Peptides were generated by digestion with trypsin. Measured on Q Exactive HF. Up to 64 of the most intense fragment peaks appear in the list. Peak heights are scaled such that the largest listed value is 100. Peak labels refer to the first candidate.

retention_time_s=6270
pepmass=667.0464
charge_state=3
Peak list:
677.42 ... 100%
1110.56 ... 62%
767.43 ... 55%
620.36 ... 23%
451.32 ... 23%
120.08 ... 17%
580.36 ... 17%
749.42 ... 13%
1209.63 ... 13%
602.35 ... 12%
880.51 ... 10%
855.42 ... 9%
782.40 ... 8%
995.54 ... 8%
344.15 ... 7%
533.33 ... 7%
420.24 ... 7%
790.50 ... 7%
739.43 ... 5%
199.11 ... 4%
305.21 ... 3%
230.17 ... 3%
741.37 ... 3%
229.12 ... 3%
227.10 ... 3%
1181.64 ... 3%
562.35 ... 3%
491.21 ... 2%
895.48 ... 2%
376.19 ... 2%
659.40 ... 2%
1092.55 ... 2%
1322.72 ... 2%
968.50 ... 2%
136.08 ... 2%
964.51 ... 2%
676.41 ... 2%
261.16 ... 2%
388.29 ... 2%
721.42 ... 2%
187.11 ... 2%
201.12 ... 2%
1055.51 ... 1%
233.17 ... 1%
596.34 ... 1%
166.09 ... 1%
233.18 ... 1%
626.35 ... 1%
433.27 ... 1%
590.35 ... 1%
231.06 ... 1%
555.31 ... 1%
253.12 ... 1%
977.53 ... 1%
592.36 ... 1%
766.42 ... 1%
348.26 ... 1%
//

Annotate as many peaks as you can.
451.32 y1; 580.36 y2; 677.42 y3; 790.50 y4; 420.24 b1; 533.33 b2; 620.36 b3; 767.43 b4; 880.51 b5; 995.54 b6; 1110.56 b7; 1209.63 b8; 1322.72 b9; 562.35 y2-H2O; 659.40 y3-H2O; 602.35 b3-H2O; 749.42 b4-H2O; 977.53 b6-H2O; 1092.55 b7-H2O; 592.36 a3; 739.43 a4; 1181.64 a8; 199.11 int. PE-CO; 201.12 int. LS; 227.10 int. PE; 229.12 int. LD; 231.06 int. DD; 233.17 int. FL-CO; 261.16 int. FL; 344.15 int. LDD; 376.19 int. FLD; 491.21 int. FLDD; 120.08 immonium F; 305.21 whole tag

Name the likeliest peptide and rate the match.
1) [TMTpro]-DLSFLDDVIPEK[TMTpro] (confidence 99%)

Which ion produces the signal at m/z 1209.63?
The signal at m/z 1209.63 corresponds to b8, namely the first 8 residues (DLSFLDDV), charge 1+.